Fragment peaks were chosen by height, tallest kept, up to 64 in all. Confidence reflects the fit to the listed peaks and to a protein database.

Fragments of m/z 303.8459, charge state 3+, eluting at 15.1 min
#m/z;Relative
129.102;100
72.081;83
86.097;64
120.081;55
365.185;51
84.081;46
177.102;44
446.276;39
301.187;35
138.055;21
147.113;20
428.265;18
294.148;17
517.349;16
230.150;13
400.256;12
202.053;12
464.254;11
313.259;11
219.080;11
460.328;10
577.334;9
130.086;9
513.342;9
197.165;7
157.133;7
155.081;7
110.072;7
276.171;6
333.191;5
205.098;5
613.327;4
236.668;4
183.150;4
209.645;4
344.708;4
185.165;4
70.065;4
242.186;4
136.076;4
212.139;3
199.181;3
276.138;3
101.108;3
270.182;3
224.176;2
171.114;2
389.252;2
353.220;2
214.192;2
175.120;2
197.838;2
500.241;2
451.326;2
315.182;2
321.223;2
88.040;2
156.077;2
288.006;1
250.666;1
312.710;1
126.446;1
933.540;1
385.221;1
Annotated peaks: 147.113 is y1, 294.148 is y2, 365.185 is y3, 464.254 is y4, 577.334 is y5, 353.220 is y6++, 205.098 is b2, 333.191 is b3, 446.276 is b4, 129.102 is y1-H2O, 130.086 is y1-NH3, 230.150 is y2-CH4SO, 276.138 is y2-H2O, 301.187 is y3-CH4SO, 400.256 is y4-CH4SO, 513.342 is y5-CH4SO, 321.223 is y6-CH4SO++, 344.708 is y6-NH3++, 315.182 is b3-H2O, 428.265 is b4-H2O, 177.102 is a2, 171.114 is internal-VA, 214.192 is internal-KL-CO, 219.080 is internal-AM[Oxidation], 242.186 is internal-KL, 276.171 is internal-FK, 389.252 is internal-FKL, 72.081 is imm. V, 84.081 is imm. K-NH3, 86.097 is imm. L/I, 101.108 is imm. K, 120.081 is imm. F
Best hit: GFKLVAM[Oxidation]K - 99%
Formula: C42H72N10O10S
Calculated mass: 908.5154 Da
Precursor mass error: +0.6 ppm
Share of listed intensity explained: 82%
Bond coverage: 6 of 7
Source protein: Nucleoside diphosphate kinase (SMACR_04392, A0A8S8ZKY4)
Position in protein: 158-165
Protein's organism: Sordaria macrospora
Order taken from the database: G1-F2

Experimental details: The sample was taken from Sordaria macrospora. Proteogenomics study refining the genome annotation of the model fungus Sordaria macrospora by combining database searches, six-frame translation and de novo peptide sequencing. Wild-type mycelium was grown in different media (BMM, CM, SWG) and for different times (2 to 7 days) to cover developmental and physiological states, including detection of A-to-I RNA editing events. Conditions of this sample: strain: R19027 (wild type); genotype: wild type; genome: PRJNA391581; material: mycelium; time: 7 days; medium: BMM liquid medium; method: trypsin digestion, pH 8. Cleaved with trypsin.